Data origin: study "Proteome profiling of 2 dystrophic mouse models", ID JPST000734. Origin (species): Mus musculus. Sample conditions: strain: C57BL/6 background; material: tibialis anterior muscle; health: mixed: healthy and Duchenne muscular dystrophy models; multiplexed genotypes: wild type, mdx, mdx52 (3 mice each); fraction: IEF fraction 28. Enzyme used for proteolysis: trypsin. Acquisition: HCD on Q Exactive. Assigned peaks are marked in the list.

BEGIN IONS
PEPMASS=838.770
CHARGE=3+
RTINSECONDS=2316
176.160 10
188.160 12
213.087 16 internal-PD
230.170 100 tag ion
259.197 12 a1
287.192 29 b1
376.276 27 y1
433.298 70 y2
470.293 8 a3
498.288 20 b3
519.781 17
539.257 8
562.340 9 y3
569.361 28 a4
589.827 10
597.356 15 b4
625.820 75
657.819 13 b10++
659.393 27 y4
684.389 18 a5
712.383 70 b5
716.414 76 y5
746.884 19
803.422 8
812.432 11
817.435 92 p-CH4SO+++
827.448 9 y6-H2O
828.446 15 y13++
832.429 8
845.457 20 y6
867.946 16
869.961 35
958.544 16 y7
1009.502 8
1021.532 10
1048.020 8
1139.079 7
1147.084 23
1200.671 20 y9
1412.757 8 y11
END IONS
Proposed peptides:
1) [TMT6plex]-GPNVDM[Oxidation]SRPDIEIEGPEGK[TMT6plex]	almost certain
Elemental formula: C101[13C]8H178N26[15N]2O37S
Monoisotopic mass: 2513.2837 Da
Matched intensity: 72%
Backbone bonds with an ion: 14 of 18
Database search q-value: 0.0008
Protein match: AHNAK nucleoprotein (Ahnak, E9Q616)
Precursor neutral mass: 2513.288 Da